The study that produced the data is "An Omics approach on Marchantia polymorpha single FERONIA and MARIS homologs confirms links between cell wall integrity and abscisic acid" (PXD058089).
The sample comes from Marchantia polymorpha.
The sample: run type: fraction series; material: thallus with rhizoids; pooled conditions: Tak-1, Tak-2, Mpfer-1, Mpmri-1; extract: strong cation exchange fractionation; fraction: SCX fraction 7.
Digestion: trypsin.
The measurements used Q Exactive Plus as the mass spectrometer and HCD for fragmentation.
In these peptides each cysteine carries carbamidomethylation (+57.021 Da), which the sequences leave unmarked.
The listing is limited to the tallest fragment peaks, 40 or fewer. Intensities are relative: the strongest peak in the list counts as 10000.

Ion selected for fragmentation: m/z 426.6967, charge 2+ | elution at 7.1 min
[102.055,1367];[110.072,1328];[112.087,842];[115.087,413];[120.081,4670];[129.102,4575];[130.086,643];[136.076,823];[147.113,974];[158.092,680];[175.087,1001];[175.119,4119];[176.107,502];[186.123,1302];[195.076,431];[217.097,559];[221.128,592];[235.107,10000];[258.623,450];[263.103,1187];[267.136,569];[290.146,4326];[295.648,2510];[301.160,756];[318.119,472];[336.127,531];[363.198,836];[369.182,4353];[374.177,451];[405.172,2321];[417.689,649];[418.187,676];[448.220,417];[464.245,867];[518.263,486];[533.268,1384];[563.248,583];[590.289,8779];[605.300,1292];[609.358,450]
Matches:
- DFGKDDR (99%)
PTMs: none; Molecular formula: C35H53N11O14; Precursor mass error: +1.8 ppm; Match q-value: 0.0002; Precursor neutral mass: 851.379 Da
Matched peaks:
  175.119 y1
  290.146 y2
  405.172 y3
  533.268 y4
  267.136 y4^2
  590.289 y5
  295.648 y5^2
  369.182 y6^2
  263.103 b2
  448.220 b4
  563.248 b5
  158.092 y1-17
  258.623 y4-17^2
  235.107 a2
  417.689 p-18^2
  418.187 p-17^2
  186.123 int GK
  112.087 imm. R-17
  120.081 imm. F